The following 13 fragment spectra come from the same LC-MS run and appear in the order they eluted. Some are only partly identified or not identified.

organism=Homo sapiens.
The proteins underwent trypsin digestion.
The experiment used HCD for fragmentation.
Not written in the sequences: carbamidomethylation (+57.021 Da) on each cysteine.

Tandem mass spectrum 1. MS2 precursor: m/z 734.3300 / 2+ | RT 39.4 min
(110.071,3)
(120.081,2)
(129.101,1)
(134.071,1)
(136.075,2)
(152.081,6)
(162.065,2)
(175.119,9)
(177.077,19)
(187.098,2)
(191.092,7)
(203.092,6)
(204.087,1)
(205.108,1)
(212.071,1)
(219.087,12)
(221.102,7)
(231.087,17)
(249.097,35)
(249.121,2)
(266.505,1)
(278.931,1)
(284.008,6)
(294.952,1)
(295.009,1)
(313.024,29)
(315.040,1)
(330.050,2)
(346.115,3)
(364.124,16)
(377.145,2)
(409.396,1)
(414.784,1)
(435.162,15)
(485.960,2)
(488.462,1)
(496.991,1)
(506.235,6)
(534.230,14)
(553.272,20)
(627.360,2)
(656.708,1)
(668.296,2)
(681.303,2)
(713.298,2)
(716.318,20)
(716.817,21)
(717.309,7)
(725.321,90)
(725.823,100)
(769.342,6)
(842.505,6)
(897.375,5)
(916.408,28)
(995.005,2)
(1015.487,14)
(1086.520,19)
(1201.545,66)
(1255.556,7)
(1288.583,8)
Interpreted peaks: 175.119 = y(1) | 553.272 = y(4) | 668.296 = y(5) | 769.342 = y(6) | 916.408 = y(7) | 1015.487 = y(8) | 1086.520 = y(9) | 1201.545 = y(10) | 1288.583 = y(11) | 249.097 = b(2)-H2O | 364.124 = b(3)-H2O | 435.162 = b(4)-H2O | 534.230 = b(5)-H2O | 681.303 = b(6)-H2O | 897.375 = b(8)-H2O | 152.081 = a(1) | 725.321 = p-H2O²⁺ | 725.823 = p-NH3²⁺ | 249.121 = FT internal | 110.071 = imm(H) | 120.081 = imm(F) | 136.075 = imm(Y)
Candidates: {"(ac)-HSDAVFTDNYTR": "firm"}

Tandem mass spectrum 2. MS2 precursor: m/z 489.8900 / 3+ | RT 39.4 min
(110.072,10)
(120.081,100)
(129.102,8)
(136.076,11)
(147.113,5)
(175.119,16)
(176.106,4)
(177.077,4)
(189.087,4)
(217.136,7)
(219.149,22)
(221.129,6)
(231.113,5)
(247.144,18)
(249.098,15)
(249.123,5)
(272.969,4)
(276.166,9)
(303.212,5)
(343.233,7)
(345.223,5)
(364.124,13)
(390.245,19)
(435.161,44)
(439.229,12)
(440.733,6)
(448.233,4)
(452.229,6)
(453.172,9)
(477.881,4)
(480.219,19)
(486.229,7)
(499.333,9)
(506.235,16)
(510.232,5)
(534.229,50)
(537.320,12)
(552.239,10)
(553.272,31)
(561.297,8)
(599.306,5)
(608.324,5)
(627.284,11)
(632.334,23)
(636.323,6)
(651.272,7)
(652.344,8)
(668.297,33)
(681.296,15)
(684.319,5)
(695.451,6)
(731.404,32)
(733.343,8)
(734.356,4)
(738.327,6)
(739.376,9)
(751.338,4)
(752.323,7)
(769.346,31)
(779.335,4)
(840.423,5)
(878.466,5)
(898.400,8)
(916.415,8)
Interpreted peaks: 175.119 = y(1) | 276.166 = y(2) | 439.229 = y(3) | 553.272 = y(4) | 668.297 = y(5) | 769.346 = y(6) | 916.415 = y(7) | 453.172 = b(4) | 552.239 = b(5) | 651.272 = y(5)-NH3 | 751.338 = y(6)-H2O | 752.323 = y(6)-NH3 | 898.400 = y(7)-H2O | 249.098 = b(2)-H2O | 364.124 = b(3)-H2O | 435.161 = b(4)-H2O | 534.229 = b(5)-H2O | 681.296 = b(6)-H2O | 219.149 = VF-CO internal | 221.129 = FT-CO internal | 231.113 = FT-H2O internal | 247.144 = VF internal | 249.123 = FT internal | 110.072 = imm(H) | 120.081 = imm(F) | 136.076 = imm(Y)
Candidates: {"(ac)-HSDAVFTDNYTR": "good"}

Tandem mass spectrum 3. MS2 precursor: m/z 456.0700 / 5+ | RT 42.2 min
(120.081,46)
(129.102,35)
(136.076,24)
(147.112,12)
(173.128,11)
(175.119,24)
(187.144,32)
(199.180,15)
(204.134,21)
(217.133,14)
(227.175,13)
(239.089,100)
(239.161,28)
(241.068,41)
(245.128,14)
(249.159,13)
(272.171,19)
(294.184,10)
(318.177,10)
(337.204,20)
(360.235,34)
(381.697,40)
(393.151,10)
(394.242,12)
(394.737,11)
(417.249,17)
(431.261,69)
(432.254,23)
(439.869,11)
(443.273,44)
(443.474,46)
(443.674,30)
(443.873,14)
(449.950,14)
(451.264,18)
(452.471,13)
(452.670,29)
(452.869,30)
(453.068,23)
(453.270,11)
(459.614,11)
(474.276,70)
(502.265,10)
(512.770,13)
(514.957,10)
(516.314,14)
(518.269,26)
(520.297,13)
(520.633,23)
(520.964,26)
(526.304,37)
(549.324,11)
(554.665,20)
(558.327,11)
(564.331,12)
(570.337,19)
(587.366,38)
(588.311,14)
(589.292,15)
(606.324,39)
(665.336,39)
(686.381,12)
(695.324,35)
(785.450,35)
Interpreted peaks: 175.119 = y(1) | 360.235 = y(3) | 474.276 = y(4) | 587.366 = y(5) | 294.184 = y(5)²⁺ | 394.242 = y(7)²⁺ | 451.264 = y(8)²⁺ | 526.304 = b(13)³⁺ | 570.337 = y(5)-NH3 | 443.273 = p-CH4SO⁵⁺ | 452.471 = p-H2O⁵⁺ | 452.670 = p-NH3⁵⁺ | 136.076 = imm(Y) | 443.474 = p-CH4SO⁵⁺ 13C | 443.674 = p-CH4SO⁵⁺ 13C2 | 443.873 = p-CH4SO⁵⁺ 13C3 | 452.869 = p-NH3⁵⁺ 13C | 453.068 = p-NH3⁵⁺ 13C2 | 453.270 = p-NH3⁵⁺ 13C3
Candidates: {"LRKQM(ox)AVKKYLNSILNGKR": "good"}

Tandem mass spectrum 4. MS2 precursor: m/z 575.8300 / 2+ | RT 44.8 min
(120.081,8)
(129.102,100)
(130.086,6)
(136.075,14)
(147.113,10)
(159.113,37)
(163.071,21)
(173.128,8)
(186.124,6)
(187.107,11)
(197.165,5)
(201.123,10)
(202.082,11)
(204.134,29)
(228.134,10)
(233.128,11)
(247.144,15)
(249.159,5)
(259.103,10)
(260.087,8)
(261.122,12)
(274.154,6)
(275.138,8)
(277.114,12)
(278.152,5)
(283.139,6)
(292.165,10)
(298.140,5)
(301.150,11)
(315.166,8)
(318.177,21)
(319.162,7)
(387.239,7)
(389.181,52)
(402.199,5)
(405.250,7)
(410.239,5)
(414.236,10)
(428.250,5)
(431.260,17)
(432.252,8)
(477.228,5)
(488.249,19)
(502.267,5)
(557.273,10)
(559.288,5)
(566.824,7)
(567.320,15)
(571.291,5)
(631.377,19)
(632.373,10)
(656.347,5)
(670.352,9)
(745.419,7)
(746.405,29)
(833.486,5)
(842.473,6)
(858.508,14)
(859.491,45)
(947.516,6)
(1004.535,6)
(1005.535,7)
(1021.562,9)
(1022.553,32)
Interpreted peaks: 147.113 = y(1) | 204.134 = y(2) | 318.177 = y(3) | 431.260 = y(4) | 631.377 = y(6) | 746.405 = y(7) | 859.491 = y(8) | 1022.553 = y(9) | 292.165 = b(2) | 405.250 = b(3) | 833.486 = b(7) | 947.516 = b(8) | 1004.535 = b(9) | 129.102 = y(1)-H2O | 130.086 = y(1)-NH3 | 186.124 = y(2)-H2O | 187.107 = y(2)-NH3 | 301.150 = y(3)-NH3 | 414.236 = y(4)-NH3 | 842.473 = y(8)-NH3 | 1005.535 = y(9)-NH3 | 274.154 = b(2)-H2O | 275.138 = b(2)-NH3 | 387.239 = b(3)-H2O | 502.267 = b(4)-H2O | 566.824 = p-H2O²⁺ | 567.320 = p-NH3²⁺ | 173.128 = SI-CO internal | 201.123 = SI internal | 228.134 = LN internal | 428.250 = SILN internal | 136.075 = imm(Y)
Candidates: {"KYLN(deam)SILNGK": "good"}

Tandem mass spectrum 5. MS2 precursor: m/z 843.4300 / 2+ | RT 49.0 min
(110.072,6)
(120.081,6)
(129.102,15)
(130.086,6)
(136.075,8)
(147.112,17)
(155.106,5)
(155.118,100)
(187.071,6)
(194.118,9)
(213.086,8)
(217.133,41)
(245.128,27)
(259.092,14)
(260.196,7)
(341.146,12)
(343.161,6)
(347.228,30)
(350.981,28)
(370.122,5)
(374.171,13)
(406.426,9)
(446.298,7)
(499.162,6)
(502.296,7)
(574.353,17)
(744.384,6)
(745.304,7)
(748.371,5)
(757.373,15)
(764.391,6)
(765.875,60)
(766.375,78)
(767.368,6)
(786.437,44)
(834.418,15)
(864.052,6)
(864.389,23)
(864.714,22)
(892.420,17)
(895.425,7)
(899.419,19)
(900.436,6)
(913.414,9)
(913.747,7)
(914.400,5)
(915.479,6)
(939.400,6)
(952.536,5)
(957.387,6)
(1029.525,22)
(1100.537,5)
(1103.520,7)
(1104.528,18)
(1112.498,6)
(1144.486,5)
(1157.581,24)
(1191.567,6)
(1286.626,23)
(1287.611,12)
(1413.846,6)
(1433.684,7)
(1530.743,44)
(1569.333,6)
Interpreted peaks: 147.112 = y(1) | 260.196 = y(2) | 347.228 = y(3) | 446.298 = y(4) | 574.353 = y(5) | 786.437 = y(7) | 915.479 = y(8) | 1029.525 = y(9) | 1157.581 = y(11) | 1286.626 = y(12) | 1433.684 = y(13) | 1530.743 = y(14) | 765.875 = y(14)²⁺ | 1112.498 = b(10) | 129.102 = y(1)-H2O | 130.086 = y(1)-NH3 | 757.373 = y(14)-NH3²⁺ | 834.418 = p-H2O²⁺ | 341.146 = NEP internal | 343.161 = DQV internal | 374.171 = PFE internal | 120.081 = imm(F) | 766.375 = y(14)²⁺ 13C
Candidates: {"(ac)-IPFEGANEPDQVSLK": "good"}

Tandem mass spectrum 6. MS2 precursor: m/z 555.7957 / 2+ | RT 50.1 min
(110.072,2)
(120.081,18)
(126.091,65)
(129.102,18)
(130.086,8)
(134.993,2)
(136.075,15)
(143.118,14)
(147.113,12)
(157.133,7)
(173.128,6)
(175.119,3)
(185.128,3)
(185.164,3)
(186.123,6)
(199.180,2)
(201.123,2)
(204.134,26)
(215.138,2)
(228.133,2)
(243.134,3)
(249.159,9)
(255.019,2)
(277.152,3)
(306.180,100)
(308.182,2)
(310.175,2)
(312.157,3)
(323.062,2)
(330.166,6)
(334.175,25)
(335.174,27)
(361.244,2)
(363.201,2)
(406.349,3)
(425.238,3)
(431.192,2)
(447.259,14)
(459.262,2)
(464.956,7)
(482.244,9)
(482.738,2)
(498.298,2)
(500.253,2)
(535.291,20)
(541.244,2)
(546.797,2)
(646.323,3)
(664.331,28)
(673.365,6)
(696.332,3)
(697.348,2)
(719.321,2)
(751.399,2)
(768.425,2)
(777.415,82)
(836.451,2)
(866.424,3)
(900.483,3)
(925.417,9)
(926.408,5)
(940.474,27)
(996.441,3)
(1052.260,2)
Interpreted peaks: 147.113 = y(1) | 204.134 = y(2) | 335.174 = y(3) | 535.291 = y(5) | 664.331 = y(6) | 777.415 = y(7) | 940.474 = y(8) | 334.175 = b(2) | 447.259 = b(3) | 482.738 = b(8)²⁺ | 129.102 = y(1)-H2O | 130.086 = y(1)-NH3 | 186.123 = y(2)-H2O | 646.323 = y(6)-H2O | 143.118 = a(1) | 306.180 = a(2) | 173.128 = SL-CO internal | 201.123 = SL internal | 215.138 = LE-CO internal | 243.134 = LE internal | 249.159 = YL-CO internal | 277.152 = YL internal | 312.157 = LES-H2O internal | 330.166 = LES internal | 136.075 = imm(Y)
Candidates: {"(ac)-KYLESLMGK": "fair", "K(ac)YLESLMGK": "speculative"}
Too few site-determining ions to place the modification firmly.

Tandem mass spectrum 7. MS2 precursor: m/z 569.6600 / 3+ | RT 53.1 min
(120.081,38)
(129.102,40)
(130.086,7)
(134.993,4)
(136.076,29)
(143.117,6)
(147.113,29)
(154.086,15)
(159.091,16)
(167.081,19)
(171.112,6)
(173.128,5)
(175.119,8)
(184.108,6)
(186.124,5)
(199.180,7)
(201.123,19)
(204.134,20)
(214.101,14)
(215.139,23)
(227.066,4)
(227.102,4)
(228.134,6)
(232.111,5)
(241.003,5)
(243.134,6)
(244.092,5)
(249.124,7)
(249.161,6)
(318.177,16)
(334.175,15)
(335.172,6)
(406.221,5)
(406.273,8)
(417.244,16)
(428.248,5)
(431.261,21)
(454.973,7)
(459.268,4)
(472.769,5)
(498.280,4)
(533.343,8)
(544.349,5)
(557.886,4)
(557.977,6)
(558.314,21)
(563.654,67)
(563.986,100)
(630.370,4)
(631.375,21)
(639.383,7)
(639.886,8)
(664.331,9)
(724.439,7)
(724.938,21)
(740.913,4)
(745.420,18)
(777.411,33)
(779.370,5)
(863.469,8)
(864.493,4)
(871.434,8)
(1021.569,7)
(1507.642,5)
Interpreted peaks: 147.113 = y(1) | 204.134 = y(2) | 318.177 = y(3) | 431.261 = y(4) | 544.349 = y(5) | 631.375 = y(6) | 745.420 = y(7) | 1021.569 = y(9) | 639.383 = y(11)²⁺ | 724.439 = y(13)²⁺ | 129.102 = y(1)-H2O | 130.086 = y(1)-NH3 | 186.124 = y(2)-H2O | 630.370 = y(11)-H2O²⁺ | 472.769 = b(8)-H2O²⁺ | 232.111 = a(2) | 563.654 = p-H2O³⁺ | 563.986 = p-NH3³⁺ | 143.117 = AV-CO internal | 171.112 = AV internal | 173.128 = SI-CO internal | 201.123 = SI internal | 228.134 = LN internal | 428.248 = LNSI internal | 533.343 = KKYL internal | 136.076 = imm(Y) | 639.886 = y(11)²⁺ 13C
Candidates: {"QMAVKKYLNSILNGK": "firm"}

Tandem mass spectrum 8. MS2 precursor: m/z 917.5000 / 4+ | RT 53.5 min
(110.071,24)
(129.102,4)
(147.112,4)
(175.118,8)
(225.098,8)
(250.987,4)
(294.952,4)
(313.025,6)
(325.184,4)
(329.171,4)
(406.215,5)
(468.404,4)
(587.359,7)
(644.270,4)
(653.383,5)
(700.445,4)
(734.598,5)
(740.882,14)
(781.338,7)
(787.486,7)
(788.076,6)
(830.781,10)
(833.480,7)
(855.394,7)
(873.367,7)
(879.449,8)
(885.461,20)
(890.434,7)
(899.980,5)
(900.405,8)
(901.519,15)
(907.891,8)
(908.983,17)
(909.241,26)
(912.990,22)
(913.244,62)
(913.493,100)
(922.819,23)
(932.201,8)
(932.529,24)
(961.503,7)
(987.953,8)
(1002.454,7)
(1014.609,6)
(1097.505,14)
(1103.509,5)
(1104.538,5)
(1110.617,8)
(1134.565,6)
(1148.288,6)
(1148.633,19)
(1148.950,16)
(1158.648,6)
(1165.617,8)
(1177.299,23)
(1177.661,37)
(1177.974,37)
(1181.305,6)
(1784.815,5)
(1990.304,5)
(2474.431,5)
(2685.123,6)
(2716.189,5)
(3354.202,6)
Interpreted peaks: 175.118 = y(1) | 587.359 = y(5) | 700.445 = y(6) | 787.486 = y(7) | 901.519 = y(8) | 1014.609 = y(9) | 1177.661 = y(10) | 653.383 = y(11)²⁺ | 932.201 = y(23)³⁺ | 1148.288 = y(29)³⁺ | 1177.299 = y(30)³⁺ | 225.098 = b(2) | 873.367 = b(8) | 788.076 = b(20)³⁺ | 830.781 = b(21)³⁺ | 922.819 = b(23)³⁺ | 912.990 = p-H2O⁴⁺ | 913.244 = p-NH3⁴⁺ | 110.071 = imm(H) | 913.493 = p-NH3⁴⁺ 13C | 932.529 = y(23)³⁺ 13C
Candidates: {"HSDAVFTDNYTRLRKQMAVKKYLNSILNGKR": "good"}

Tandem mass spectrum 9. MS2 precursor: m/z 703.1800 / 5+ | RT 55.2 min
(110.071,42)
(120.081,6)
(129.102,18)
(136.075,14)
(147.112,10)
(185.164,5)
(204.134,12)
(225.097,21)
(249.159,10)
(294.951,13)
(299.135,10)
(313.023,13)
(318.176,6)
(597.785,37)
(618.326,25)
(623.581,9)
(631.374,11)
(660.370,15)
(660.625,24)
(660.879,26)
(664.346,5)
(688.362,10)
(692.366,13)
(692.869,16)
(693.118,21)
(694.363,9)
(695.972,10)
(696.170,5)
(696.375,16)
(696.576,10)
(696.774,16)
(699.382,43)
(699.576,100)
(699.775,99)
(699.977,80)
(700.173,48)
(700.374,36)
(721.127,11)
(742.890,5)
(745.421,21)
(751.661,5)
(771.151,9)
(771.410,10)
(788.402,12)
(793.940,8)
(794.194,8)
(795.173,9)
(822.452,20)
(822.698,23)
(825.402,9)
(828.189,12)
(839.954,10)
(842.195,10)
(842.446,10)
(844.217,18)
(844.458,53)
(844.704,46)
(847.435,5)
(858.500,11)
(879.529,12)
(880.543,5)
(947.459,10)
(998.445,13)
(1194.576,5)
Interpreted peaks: 147.112 = y(1) | 204.134 = y(2) | 318.176 = y(3) | 631.374 = y(6) | 745.421 = y(7) | 858.500 = y(8) | 225.097 = b(2) | 129.102 = y(1)-H2O | 699.576 = p-NH3⁵⁺ | 110.071 = imm(H) | 120.081 = imm(F) | 136.075 = imm(Y) | 699.775 = p-NH3⁵⁺ 13C | 699.977 = p-NH3⁵⁺ 13C2 | 700.173 = p-NH3⁵⁺ 13C3
Candidates: {"HSDAVFTDNYTRLRKQMAVKKYLNSILNGK selected as M+1": "tentative"}

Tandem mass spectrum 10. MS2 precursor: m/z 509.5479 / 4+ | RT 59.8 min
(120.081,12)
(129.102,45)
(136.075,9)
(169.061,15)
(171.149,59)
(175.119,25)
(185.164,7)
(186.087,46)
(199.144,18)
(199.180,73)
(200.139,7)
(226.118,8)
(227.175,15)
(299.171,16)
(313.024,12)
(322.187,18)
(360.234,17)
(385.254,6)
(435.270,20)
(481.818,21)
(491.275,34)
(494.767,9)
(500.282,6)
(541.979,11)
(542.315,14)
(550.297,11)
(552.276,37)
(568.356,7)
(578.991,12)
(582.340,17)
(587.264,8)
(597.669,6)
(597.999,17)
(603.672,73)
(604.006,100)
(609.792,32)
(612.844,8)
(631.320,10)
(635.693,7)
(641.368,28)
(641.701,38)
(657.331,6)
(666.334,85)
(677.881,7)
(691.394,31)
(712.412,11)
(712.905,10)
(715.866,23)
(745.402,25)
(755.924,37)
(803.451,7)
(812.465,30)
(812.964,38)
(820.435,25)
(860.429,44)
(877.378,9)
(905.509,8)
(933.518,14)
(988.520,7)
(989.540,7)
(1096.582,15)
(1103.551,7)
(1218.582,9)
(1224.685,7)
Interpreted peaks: 175.119 = y(1) | 360.234 = y(3) | 491.275 = y(4) | 691.394 = y(6) | 820.435 = y(7) | 933.518 = y(8) | 1096.582 = y(9) | 1224.685 = y(10) | 612.844 = y(10)²⁺ | 712.412 = y(12)²⁺ | 755.924 = y(13)²⁺ | 812.465 = y(14)²⁺ | 541.979 = y(14)³⁺ | 603.672 = y(16)³⁺ | 641.368 = y(17)³⁺ | 227.175 = b(2) | 199.180 = a(2) | 299.171 = LGQ internal | 136.075 = imm(Y) | 542.315 = y(14)³⁺ 13C | 604.006 = y(16)³⁺ 13C | 641.701 = y(17)³⁺ 13C | 812.964 = y(14)²⁺ 13C
Candidates: {"LLGQLSAKKYLESLMGKR": "firm"}

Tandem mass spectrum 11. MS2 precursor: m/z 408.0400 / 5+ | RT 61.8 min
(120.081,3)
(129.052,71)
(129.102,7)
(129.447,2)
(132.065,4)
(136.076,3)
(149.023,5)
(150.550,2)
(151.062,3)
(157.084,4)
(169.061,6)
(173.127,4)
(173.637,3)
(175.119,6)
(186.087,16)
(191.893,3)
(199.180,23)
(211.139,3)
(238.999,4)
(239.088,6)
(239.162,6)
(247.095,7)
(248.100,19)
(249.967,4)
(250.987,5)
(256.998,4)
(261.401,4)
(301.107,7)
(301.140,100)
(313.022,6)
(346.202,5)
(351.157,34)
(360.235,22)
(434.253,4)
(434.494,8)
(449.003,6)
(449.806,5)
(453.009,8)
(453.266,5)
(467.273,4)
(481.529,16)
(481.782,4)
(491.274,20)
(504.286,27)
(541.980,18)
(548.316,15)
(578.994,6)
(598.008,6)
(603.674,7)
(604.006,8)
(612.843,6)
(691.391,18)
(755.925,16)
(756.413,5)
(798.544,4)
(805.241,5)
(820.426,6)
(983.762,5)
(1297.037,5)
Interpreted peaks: 175.119 = y(1) | 360.235 = y(3) | 491.274 = y(4) | 691.391 = y(6) | 346.202 = y(6)²⁺ | 820.426 = y(7) | 612.843 = y(10)²⁺ | 755.925 = y(13)²⁺ | 504.286 = y(13)³⁺ | 541.980 = y(14)³⁺ | 603.674 = y(16)³⁺ | 199.180 = a(2) | 136.076 = imm(Y) | 604.006 = y(16)³⁺ 13C
Candidates: {"LLGQLSAKKYLESLMGKR selected as M+1": "good"}

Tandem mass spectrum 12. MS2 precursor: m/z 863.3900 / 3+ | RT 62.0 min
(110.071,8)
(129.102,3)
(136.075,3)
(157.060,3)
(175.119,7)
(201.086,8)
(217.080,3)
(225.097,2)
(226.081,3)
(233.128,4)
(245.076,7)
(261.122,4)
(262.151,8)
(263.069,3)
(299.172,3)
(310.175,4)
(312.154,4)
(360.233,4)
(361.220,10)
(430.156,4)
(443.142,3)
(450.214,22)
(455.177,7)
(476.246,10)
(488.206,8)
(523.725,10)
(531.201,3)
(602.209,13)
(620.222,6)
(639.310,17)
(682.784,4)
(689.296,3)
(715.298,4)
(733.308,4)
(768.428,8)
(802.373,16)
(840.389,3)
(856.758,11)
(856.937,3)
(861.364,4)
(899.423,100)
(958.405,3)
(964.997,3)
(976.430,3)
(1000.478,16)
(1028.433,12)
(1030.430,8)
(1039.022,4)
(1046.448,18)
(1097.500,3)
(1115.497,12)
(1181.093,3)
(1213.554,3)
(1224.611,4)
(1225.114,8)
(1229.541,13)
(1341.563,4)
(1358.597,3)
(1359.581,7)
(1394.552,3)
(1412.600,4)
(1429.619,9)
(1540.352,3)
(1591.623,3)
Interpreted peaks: 175.119 = y(1) | 262.151 = y(2) | 361.220 = y(3) | 476.246 = y(4) | 639.310 = y(5) | 802.373 = y(6) | 899.423 = y(7) | 450.214 = y(7)²⁺ | 1000.478 = y(8) | 1115.497 = y(9) | 1229.541 = y(10) | 1358.597 = y(11) | 1429.619 = y(12) | 245.076 = b(2) | 620.222 = b(5) | 733.308 = b(6) | 861.364 = b(7) | 1046.448 = b(9) | 1341.563 = y(11)-NH3 | 1412.600 = y(12)-NH3 | 455.177 = b(4)-H2O | 602.209 = b(5)-H2O | 715.298 = b(6)-H2O | 1028.433 = b(9)-H2O | 217.080 = a(2) | 201.086 = AE internal | 233.128 = PY-CO internal | 261.122 = PY internal | 263.069 = DM(ox) internal | 299.172 = NAL internal | 430.156 = AEND internal | 136.075 = imm(Y)
Candidates: {"EDIDM(ox)LQNALAENDTPYYDVSR": "good"}

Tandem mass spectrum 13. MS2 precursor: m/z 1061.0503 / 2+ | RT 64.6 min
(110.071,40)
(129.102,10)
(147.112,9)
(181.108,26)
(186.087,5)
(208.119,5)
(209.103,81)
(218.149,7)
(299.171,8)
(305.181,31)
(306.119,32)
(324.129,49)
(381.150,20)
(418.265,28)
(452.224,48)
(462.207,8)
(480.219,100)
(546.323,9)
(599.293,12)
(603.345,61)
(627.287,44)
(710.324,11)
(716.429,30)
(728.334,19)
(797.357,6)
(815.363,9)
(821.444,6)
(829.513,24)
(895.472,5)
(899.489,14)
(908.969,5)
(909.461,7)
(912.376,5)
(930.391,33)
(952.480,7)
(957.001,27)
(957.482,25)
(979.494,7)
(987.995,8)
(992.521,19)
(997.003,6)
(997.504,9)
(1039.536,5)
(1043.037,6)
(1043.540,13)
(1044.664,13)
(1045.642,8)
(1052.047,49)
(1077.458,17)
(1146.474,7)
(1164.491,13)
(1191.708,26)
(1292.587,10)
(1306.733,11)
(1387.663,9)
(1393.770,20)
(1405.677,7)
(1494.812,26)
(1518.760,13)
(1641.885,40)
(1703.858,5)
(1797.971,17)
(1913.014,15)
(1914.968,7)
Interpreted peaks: 147.112 = y(1) | 218.149 = y(2) | 305.181 = y(3) | 418.265 = y(4) | 546.323 = y(5) | 603.345 = y(6) | 716.429 = y(7) | 829.513 = y(8) | 1191.708 = y(11) | 1306.733 = y(12) | 1393.770 = y(13) | 1494.812 = y(14) | 1641.885 = y(15) | 821.444 = y(15)²⁺ | 1797.971 = y(17) | 899.489 = y(17)²⁺ | 957.001 = y(18)²⁺ | 992.521 = y(19)²⁺ | 209.103 = b(2) | 324.129 = b(3) | 381.150 = b(4) | 480.219 = b(5) | 627.287 = b(6) | 728.334 = b(7) | 815.363 = b(8) | 930.391 = b(9) | 1077.458 = b(10) | 1164.491 = b(11) | 1292.587 = b(12) | 1405.677 = b(13) | 1518.760 = b(14) | 908.969 = b(17)²⁺ | 952.480 = b(18)²⁺ | 987.995 = b(19)²⁺ | 129.102 = y(1)-H2O | 306.119 = b(3)-H2O | 462.207 = b(5)-H2O | 710.324 = b(7)-H2O | 797.357 = b(8)-H2O | 912.376 = b(9)-H2O | 1146.474 = b(11)-H2O | 1387.663 = b(13)-H2O | 181.108 = a(2) | 452.224 = a(5) | 599.293 = a(6) | 1052.047 = p-H2O²⁺ | 186.087 = GQ internal | 299.171 = LGQ internal | 110.071 = imm(H)
Candidates: {"HADGVFTSDFSKLLGQLSAK": "firm"}